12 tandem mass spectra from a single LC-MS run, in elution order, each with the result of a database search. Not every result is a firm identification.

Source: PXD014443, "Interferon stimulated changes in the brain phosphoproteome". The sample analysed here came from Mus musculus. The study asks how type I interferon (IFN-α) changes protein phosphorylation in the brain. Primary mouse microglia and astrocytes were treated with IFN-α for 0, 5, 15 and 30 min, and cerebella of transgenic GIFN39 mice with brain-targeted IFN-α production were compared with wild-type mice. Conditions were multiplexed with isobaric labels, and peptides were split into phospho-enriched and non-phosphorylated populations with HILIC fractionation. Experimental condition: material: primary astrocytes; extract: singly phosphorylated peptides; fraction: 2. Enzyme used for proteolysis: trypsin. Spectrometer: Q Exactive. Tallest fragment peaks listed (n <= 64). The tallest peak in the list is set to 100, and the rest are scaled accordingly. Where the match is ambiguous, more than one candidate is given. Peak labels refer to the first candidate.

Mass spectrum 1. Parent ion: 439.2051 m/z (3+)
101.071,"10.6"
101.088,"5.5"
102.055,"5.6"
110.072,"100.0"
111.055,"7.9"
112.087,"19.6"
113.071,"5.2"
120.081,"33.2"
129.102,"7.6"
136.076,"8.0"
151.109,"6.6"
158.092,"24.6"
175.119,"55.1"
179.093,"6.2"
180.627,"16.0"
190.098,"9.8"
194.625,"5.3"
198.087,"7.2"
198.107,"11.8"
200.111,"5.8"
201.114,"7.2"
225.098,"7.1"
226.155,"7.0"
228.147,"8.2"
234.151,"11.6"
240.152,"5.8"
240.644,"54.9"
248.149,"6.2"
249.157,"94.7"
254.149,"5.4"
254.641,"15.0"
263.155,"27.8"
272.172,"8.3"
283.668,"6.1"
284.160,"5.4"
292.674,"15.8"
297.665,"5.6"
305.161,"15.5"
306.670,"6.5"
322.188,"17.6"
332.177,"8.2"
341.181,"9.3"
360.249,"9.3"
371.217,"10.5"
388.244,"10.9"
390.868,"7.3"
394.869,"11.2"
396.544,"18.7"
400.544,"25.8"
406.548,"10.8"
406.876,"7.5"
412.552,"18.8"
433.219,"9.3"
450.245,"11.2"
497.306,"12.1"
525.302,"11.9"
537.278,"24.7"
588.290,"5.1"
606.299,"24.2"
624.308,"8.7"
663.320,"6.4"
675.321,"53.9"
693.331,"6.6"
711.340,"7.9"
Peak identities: 101.071 immonium Q; 110.072 immonium H; 112.087 immonium R-NH3; 120.081 immonium F; 151.109 b1++; 158.092 y1-NH3+; 175.119 y1+; 194.625 b2++; 225.098 int. SH; 254.149 b3-H2O++; 254.641 b3-NH3++; 263.155 b3++; 297.665 b4-H3PO4++; 305.161 y2-NH3+; 322.188 y2+; 341.181 b5-H3PO4++; 360.249 a2+; 371.217 b2-NH3+; 388.244 b2+; 406.548 prec-H3PO4+++; 433.219 y3-NH3+; 450.245 y3+; 497.306 a3+; 525.302 b3+; 537.278 y4+; 606.299 y5-H2O+; 624.308 y5+; 693.331 y6-H3PO4+
Potential peptides: {"(+144.10)-RSHS(+79.97)SSQFR": "uncertain, 55%", "(+144.10)-RSHSS(+79.97)SQFR": "uncertain, 45%"}
Observed mass: 1314.593 Da

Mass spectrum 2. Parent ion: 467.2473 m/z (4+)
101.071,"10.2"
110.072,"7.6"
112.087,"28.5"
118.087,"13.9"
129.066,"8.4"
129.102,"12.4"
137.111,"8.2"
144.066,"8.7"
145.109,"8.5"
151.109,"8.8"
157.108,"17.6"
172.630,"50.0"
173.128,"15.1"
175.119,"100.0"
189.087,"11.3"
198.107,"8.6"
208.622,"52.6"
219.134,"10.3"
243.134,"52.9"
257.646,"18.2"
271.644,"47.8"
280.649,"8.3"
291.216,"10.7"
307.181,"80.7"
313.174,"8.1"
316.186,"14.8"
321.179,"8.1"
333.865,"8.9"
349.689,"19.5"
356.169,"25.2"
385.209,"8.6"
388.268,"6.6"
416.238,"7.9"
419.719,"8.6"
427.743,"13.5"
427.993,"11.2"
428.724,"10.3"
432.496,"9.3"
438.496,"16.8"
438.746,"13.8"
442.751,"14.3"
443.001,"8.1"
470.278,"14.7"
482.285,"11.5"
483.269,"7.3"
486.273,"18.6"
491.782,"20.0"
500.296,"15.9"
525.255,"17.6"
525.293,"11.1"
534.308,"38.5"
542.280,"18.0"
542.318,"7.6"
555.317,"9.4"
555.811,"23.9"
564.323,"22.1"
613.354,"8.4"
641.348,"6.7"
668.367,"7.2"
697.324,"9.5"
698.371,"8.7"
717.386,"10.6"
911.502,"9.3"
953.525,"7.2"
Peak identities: 101.071 int. GA-CO; 112.087 immonium R-NH3; 129.066 int. GA; 145.109 cleaved tag; 151.109 b1++; 157.108 y1-H2O+; 175.119 y1+; 208.622 b2++; 243.134 b3-H3PO4++; 271.644 b4-H3PO4++; 321.179 b5-H3PO4++; 333.865 y8+++; 349.689 b6-H3PO4++; 385.209 b7-H3PO4++; 416.238 b2+; 428.724 b8-H3PO4++; 442.751 prec-H3PO4++++; 443.001 prec-H3PO4++++ M+1; 491.782 y8-NH3++; 500.296 y8++; 525.255 b9-H2O++; 525.293 y4-NH3+; 542.280 b4-H3PO4+; 542.318 y4+; 555.317 y10-H2O++; 555.811 y10-NH3++; 564.323 y10++; 641.348 b5-H3PO4+; 698.371 b6-H3PO4+
Potential peptides: {"(+144.10)-RDS(+79.97)GVGASLTRPNRR": "secure, 99%"}
Monoisotopic mass: 1864.9503 Da; Precursor error: +5.2 ppm; Bonds covered: 6 of 14; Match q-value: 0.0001; Observed mass: 1864.960 Da

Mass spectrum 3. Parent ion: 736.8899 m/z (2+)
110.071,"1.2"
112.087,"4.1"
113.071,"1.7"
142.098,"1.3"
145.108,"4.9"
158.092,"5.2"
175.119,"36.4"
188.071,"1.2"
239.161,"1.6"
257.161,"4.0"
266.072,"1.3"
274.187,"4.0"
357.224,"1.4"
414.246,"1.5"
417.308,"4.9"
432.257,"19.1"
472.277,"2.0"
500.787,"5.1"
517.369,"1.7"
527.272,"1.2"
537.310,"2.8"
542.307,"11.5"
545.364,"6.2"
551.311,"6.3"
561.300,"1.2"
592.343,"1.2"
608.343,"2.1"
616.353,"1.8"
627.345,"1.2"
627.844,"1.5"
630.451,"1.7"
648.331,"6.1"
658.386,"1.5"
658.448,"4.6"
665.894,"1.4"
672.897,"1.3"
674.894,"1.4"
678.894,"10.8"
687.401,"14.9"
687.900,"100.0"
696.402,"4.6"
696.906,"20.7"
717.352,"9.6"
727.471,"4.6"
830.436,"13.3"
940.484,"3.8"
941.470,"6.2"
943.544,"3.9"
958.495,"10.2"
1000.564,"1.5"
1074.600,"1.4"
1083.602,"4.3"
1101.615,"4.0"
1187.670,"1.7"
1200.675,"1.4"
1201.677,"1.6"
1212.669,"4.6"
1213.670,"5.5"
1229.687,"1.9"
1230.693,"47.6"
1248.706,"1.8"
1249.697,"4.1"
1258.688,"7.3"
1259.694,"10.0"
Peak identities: 112.087 immonium R-NH3; 145.108 cleaved tag; 158.092 y1-NH3+; 175.119 y1+; 257.161 y2-NH3+; 274.187 y2+; 357.224 y3-H2O+; 414.246 y4-H2O+; 417.308 b1+; 432.257 y4+; 472.277 b6-H3PO4++; 500.787 b7-H3PO4++; 517.369 a2+; 545.364 b2+; 551.311 b8-H3PO4++; 561.300 y5+; 630.451 a3+; 648.331 y6+; 658.448 b3+; 687.900 prec-H3PO4++; 717.352 y7-H3PO4+; 727.471 b4-H3PO4+; 830.436 y8-H3PO4+; 943.544 b6-H3PO4+; 958.495 y9-H3PO4+; 1000.564 b7-H3PO4+; 1101.615 b8-H3PO4+; 1200.675 b9-H3PO4+; 1201.677 b9-H3PO4+ M+1
Potential peptides: {"(+144.10)-K(+144.10)QLS(+79.97)SEGTVR": "secure, 98%"}
Monoisotopic mass: 1471.7639 Da; Precursor error: +0.9 ppm; Bonds covered: 8 of 9; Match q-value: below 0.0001; Observed mass: 1471.765 Da

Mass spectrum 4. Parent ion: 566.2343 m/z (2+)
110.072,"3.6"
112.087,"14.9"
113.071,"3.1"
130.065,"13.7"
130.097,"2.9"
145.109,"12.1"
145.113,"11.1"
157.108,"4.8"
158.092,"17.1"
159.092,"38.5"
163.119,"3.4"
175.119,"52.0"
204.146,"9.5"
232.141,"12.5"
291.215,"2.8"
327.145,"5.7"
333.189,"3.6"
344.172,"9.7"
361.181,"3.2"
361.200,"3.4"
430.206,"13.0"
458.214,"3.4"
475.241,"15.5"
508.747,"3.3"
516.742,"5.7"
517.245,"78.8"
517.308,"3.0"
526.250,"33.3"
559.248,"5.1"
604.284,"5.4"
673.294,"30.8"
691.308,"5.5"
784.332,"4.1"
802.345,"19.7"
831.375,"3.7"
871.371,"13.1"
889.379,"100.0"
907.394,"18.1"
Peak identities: 112.087 immonium R-NH3; 145.109 cleaved tag; 157.108 y1-H2O+; 158.092 y1-NH3+; 159.092 immonium W; 175.119 y1+; 204.146 a1+; 232.141 b1+; 333.189 a2+; 344.172 y2-NH3+; 361.181 b2+; 361.200 y2+; 430.206 b3-H3PO4+; 458.214 y3-NH3+; 475.241 y3+; 517.245 prec-H3PO4++; 559.248 b4-H3PO4+; 604.284 y4+; 673.294 b5-H3PO4+; 802.345 y6-H3PO4+
Potential peptides: {"(+144.10)-SES(+79.97)ENWR": "probable, 95%"}
Monoisotopic mass: 1130.4516 Da; Precursor error: +2.2 ppm; Bonds covered: 6 of 6; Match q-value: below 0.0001; Observed mass: 1130.454 Da

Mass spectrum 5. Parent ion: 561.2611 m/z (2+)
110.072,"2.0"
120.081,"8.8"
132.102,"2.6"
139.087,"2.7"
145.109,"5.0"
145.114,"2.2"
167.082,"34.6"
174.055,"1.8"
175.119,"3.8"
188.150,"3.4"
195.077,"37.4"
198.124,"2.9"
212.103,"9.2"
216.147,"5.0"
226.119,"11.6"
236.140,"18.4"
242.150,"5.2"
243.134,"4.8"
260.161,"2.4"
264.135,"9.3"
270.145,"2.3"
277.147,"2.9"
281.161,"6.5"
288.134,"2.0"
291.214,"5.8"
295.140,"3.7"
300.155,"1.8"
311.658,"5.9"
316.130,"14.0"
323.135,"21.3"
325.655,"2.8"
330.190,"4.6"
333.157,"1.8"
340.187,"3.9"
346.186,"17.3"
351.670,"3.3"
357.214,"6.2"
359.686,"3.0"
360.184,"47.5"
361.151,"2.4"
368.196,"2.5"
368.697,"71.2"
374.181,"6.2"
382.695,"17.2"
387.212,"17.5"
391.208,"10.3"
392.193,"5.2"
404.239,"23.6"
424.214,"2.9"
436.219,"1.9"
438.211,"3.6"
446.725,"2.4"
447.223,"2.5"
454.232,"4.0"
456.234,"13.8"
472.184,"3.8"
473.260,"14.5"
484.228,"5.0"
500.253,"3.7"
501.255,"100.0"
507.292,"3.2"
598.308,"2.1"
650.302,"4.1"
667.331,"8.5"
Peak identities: 132.102 y1+; 145.109 cleaved tag; 188.150 a1+; 216.147 b1+; 242.150 y2-H2O+; 243.134 y2-NH3+; 260.161 y2+; 330.190 b2+; 340.187 y3-NH3+; 357.214 y3+; 387.212 b3+; 473.260 a4+; 484.228 b4-NH3+; 501.255 b4+; 598.308 b5+; 667.331 b6-H3PO4+
Potential peptides: {"(+144.10)-ANGNPS(+79.97)PQL": "secure, 99%"}
Monoisotopic mass: 1120.5036 Da; Precursor error: +3.6 ppm; Bonds covered: 8 of 8; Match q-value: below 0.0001; Observed mass: 1120.508 Da

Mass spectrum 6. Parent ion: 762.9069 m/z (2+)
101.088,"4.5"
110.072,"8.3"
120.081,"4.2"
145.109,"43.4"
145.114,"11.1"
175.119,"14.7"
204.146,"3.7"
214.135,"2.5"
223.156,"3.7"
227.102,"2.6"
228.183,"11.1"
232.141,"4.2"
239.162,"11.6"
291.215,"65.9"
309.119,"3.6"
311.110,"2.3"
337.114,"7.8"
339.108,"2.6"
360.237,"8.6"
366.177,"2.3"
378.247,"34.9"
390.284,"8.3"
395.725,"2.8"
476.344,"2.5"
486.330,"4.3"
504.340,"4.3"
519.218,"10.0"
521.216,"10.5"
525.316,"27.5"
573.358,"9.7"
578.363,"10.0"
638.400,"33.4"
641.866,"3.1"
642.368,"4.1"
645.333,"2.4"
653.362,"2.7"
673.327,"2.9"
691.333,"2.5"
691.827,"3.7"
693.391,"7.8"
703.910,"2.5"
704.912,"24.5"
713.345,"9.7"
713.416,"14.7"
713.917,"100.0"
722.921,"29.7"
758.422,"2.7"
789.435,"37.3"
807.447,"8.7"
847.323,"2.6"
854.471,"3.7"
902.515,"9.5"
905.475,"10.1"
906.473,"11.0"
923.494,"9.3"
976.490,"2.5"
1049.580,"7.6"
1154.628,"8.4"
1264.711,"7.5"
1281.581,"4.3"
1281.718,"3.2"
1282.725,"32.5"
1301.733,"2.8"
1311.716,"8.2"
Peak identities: 120.081 immonium F; 145.109 cleaved tag; 204.146 a1+; 232.141 b1+; 291.215 y1+; 360.237 y2-H2O+; 378.247 y2+; 476.344 a2+; 486.330 b2-H2O+; 504.340 b2+; 525.316 y3+; 573.358 b3-H3PO4+; 638.400 y4+; 713.917 prec-H3PO4++; 789.435 b5-H3PO4+; 854.471 y6+; 902.515 b6-H3PO4+; 923.494 y7-H3PO4+; 1049.580 b7-H3PO4+
Potential peptides: {"(+144.10)-SK(+144.10)S(+79.97)TDIFSK(+144.10)": "probable, 95%"}
Monoisotopic mass: 1523.7962 Da; Precursor error: +2.0 ppm; Bonds covered: 7 of 8; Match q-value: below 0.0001; Observed mass: 1523.799 Da

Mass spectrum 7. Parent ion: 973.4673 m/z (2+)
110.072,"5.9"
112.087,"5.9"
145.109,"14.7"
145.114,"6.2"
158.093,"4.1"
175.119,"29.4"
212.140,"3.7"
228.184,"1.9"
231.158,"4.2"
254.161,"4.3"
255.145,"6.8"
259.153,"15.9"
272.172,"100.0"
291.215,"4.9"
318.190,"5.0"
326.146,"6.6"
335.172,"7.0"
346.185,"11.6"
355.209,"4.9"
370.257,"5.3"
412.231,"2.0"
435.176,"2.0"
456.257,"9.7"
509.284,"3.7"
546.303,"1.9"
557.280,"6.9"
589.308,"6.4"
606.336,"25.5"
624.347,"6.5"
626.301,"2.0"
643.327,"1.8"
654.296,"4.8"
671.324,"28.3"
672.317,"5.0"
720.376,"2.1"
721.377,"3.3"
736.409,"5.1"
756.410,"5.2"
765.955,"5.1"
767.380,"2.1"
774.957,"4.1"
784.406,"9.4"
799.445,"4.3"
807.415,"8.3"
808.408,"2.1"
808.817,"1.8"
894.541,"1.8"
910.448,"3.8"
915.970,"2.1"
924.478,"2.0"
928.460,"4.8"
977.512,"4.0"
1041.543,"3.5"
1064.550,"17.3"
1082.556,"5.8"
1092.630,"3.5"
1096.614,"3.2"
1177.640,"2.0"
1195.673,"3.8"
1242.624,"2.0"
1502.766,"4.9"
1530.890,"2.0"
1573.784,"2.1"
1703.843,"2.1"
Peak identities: 112.087 immonium R-NH3; 145.109 cleaved tag; 158.093 y1-NH3+; 175.119 y1+; 231.158 a1+; 254.161 y2-H2O+; 255.145 y2-NH3+; 259.153 b1+; 272.172 y2+; 318.190 a2+; 326.146 int. PNN; 346.185 b2+; 355.209 y3-H3PO4+; 412.231 y4-H3PO4+; 435.176 y3-H2O+; 509.284 y5-H3PO4+; 557.280 b4+; 606.336 y6-H3PO4+; 643.327 a5+; 654.296 b5-NH3+; 671.324 b5+; 720.376 y7-H3PO4+; 756.410 a6+; 767.380 b6-NH3+; 784.406 b6+; 807.415 y8-H3PO4+; 910.448 b8-H2O+; 924.478 prec-H3PO4++; 928.460 b8+; 977.512 y10-H3PO4+; 1041.543 b9+; 1064.550 y11-H3PO4+; 1177.640 y12-H3PO4+; 1242.624 b11+; 1502.766 y15-H3PO4+
Potential peptides: {"(+144.10)-NSPNNISGISNPPGT(+79.97)PR": "secure, 99%"}
Monoisotopic mass: 1944.9177 Da; Precursor error: +1.2 ppm; Bonds covered: 10 of 16; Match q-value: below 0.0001; Observed mass: 1944.920 Da

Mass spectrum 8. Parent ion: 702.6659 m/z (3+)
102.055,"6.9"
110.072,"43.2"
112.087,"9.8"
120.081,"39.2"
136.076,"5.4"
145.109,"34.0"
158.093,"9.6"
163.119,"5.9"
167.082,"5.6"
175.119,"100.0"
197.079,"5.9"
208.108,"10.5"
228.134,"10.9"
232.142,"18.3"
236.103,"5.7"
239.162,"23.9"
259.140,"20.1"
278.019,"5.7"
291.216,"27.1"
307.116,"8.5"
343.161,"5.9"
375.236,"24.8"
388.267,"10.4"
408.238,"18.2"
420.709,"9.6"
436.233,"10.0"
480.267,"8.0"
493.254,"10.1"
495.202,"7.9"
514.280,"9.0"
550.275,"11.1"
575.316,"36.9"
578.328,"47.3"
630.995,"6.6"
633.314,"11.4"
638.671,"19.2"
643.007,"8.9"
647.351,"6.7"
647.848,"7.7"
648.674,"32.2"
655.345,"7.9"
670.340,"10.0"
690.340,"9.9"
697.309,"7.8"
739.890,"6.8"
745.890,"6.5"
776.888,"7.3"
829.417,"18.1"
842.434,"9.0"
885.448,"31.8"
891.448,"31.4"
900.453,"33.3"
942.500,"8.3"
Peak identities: 102.055 immonium E; 112.087 immonium R-NH3; 120.081 immonium F; 145.109 cleaved tag; 158.093 y1-NH3+; 175.119 y1+; 232.142 b1+; 259.140 y2-NH3+; 375.236 y3+; 408.238 a3+; 436.233 b3+; 480.267 y8++; 493.254 b4+; 550.275 b5+; 575.316 y5+; 578.328 y10++; 633.314 b6-CH4SO+; 690.340 y6+; 697.309 b6+; 829.417 y7-NH3+; 942.500 y8-NH3+
Potential peptides: {"(+144.10)-SGFGGM(+15.99)SS(+79.97)PVIRDAEVTR": "probable, 85%", "(+144.10)-SGFGGM(+15.99)S(+79.97)SPVIRDAEVTR": "outside chance, 15%"}
Monoisotopic mass: 2104.9735 Da; Precursor error: +1.1 ppm; Bonds covered: 11 of 17; Observed mass: 2104.976 Da

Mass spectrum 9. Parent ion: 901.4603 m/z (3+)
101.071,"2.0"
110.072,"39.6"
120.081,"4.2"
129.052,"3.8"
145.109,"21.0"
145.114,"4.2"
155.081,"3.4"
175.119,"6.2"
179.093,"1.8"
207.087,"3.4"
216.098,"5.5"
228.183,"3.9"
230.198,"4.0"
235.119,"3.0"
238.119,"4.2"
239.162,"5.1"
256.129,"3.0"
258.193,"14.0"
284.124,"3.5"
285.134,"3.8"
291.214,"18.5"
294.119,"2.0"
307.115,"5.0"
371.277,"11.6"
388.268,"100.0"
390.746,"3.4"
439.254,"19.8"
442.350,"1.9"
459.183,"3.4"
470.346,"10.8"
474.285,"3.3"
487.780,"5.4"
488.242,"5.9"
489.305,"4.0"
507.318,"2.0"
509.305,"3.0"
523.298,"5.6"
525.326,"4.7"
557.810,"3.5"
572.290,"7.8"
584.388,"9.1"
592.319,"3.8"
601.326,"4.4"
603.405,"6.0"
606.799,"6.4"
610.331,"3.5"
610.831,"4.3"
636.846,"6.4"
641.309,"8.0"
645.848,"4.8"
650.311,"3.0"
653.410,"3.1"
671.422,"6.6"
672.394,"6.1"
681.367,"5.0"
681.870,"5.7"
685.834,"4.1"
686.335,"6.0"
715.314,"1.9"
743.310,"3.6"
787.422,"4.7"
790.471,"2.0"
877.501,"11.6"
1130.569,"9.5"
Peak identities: 101.071 immonium Q; 110.072 immonium H; 120.081 immonium F; 145.109 cleaved tag; 216.098 int. SQ; 230.198 a1+; 235.119 int. HP; 238.119 int. PAS-H2O; 256.129 int. PAS; 258.193 b1+; 285.134 int. FH; 291.214 y1+; 371.277 b2+; 388.268 y2+; 439.254 b7-H3PO4++; 442.350 a3+; 459.183 int. SQQD; 470.346 b3+; 487.780 b8-H3PO4++; 488.242 b7++; 507.318 y3-H2O+; 523.298 b9-H3PO4++; 525.326 y3+; 572.290 b9++; 584.388 b4+; 606.799 b10-H2O++; 610.331 b11-H3PO4++; 610.831 b11-H3PO4++ M+1; 645.848 b12-H3PO4++; 650.311 b11-H2O++; 653.410 b5-H2O+; 671.422 b5+; 672.394 y4+; 681.367 b13-H3PO4++; 681.870 b13-H3PO4++ M+1; 685.834 b12-H2O++; 686.335 b12-H2O++ M+1; 787.422 y5+; 790.471 b6-H2O+; 877.501 b7-H3PO4+; 1130.569 y8+
Potential peptides: {"(+144.10)-IIVNSHS(+79.97)PASSAAISQQDFHPK(+144.10)": "probable, 95%"}
Monoisotopic mass: 2701.3469 Da; Precursor error: +4.5 ppm; Bonds covered: 13 of 21; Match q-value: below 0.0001; Observed mass: 2701.359 Da

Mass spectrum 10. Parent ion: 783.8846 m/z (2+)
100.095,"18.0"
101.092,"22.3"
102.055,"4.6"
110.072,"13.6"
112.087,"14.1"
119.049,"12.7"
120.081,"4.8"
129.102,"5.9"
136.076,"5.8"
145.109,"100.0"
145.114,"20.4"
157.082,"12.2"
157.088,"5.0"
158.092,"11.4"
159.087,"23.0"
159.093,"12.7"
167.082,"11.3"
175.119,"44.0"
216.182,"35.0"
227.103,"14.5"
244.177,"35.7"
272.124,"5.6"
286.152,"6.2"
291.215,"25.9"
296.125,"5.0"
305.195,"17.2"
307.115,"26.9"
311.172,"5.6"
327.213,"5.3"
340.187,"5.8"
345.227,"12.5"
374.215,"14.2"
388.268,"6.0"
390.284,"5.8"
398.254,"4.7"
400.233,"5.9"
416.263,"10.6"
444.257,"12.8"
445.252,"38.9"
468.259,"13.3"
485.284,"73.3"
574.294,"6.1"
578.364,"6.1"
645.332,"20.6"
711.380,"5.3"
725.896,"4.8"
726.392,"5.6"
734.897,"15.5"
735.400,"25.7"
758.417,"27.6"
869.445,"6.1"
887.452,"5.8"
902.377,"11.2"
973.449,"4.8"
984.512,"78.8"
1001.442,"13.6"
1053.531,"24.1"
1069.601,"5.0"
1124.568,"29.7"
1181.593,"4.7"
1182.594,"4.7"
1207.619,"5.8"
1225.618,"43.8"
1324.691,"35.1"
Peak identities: 102.055 immonium E; 112.087 immonium R-NH3; 145.109 cleaved tag; 158.092 y1-NH3+; 175.119 y1+; 216.182 a1+; 227.103 int. PE; 244.177 b1+; 272.124 int. AEA; 286.152 y3-NH3+; 327.213 b2-H2O+; 340.187 int. PEL; 345.227 b2+; 374.215 y4+; 388.268 a3+; 398.254 b3-H2O+; 416.263 b3+; 445.252 y5+; 485.284 b4-H3PO4+; 574.294 y6+; 645.332 y7+; 711.380 b6-H3PO4+; 734.897 prec-H3PO4++; 735.400 prec-H3PO4++ M+1; 758.417 y8+; 869.445 y9-H2O+; 887.452 y9+; 984.512 y10+; 1053.531 y11-H3PO4+; 1124.568 y12-H3PO4+; 1225.618 y13-H3PO4+
Potential peptides: {"(+144.10)-VTAS(+79.97)PELAEAAAGR": "secure, 99%"}
Monoisotopic mass: 1565.7572 Da; Precursor error: -1.7 ppm; Bonds covered: 11 of 13; Observed mass: 1565.755 Da

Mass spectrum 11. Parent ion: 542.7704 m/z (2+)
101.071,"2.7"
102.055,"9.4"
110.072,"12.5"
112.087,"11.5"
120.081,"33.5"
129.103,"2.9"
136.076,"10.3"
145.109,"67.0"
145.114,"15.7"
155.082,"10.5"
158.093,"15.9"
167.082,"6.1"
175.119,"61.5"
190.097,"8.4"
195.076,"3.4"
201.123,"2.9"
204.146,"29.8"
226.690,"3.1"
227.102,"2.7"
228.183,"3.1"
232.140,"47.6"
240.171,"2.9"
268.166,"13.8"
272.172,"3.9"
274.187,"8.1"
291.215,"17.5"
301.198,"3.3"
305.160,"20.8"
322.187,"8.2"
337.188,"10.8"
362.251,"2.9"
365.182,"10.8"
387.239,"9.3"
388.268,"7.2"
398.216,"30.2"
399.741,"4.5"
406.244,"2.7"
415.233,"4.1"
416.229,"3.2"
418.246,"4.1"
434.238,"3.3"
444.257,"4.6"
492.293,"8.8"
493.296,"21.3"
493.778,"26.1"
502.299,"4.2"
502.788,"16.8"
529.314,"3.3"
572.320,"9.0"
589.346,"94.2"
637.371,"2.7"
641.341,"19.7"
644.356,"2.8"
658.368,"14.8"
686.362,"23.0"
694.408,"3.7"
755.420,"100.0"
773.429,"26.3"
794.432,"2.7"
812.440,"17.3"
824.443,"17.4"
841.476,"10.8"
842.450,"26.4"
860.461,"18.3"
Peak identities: 112.087 immonium R-NH3; 120.081 immonium F; 145.109 cleaved tag; 155.082 int. PG; 158.093 y1-NH3+; 175.119 y1+; 204.146 a1+; 232.140 b1+; 268.166 int. PGL; 301.198 a2+; 305.160 y2-NH3+; 322.187 y2+; 398.216 b3-H3PO4+; 415.233 int. PGLF; 418.246 y3-NH3+; 492.293 y4+; 493.778 prec-H3PO4++; 572.320 y5-NH3+; 589.346 y5+; 658.368 y6-H3PO4+; 755.420 y7-H3PO4+; 812.440 b7-H3PO4+
Potential peptides: {"(+144.10)-SPS(+79.97)PGLFR": "secure, 98%"}
Monoisotopic mass: 1083.5236 Da; Precursor error: +2.4 ppm; Bonds covered: 5 of 7; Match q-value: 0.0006; Observed mass: 1083.526 Da

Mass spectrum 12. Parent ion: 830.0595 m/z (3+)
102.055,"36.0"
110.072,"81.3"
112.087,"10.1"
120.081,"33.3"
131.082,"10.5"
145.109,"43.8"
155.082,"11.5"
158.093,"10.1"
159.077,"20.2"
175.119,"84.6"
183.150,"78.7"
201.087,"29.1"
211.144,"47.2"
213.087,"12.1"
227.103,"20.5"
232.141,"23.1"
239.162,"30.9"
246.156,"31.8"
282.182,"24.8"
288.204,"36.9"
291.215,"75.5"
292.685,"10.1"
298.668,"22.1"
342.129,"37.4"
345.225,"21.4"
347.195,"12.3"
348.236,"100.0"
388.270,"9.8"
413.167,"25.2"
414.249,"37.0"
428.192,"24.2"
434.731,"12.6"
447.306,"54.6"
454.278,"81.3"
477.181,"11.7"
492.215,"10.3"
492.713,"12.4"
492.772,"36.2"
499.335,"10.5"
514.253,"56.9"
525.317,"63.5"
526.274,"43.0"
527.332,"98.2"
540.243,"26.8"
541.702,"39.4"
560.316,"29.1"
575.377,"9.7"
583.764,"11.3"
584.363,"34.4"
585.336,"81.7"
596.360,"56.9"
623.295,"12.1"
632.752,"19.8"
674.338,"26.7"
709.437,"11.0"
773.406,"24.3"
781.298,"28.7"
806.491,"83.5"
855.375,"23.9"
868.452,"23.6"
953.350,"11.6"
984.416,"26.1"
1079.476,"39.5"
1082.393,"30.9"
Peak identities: 102.055 immonium E; 110.072 immonium H; 145.109 cleaved tag; 282.182 int. PIA; 291.215 y1+; 342.129 int. PED; 454.278 y2+; 477.181 b6++; 525.317 y3+; 541.702 b7++; 596.360 y4+; 632.752 b9-H2O++; 709.437 y5+; 806.491 y6+; 953.350 b6+; 1082.393 b7+
Potential peptides: {"(+144.10)-HY(+79.97)SPEDELSAEAQPIAAYK(+144.10) picked at isotope +1": "probable, 90%"}
Monoisotopic mass: 2486.1610 Da; Bonds covered: 8 of 18; Observed mass: 2487.157 Da (M+1 peak)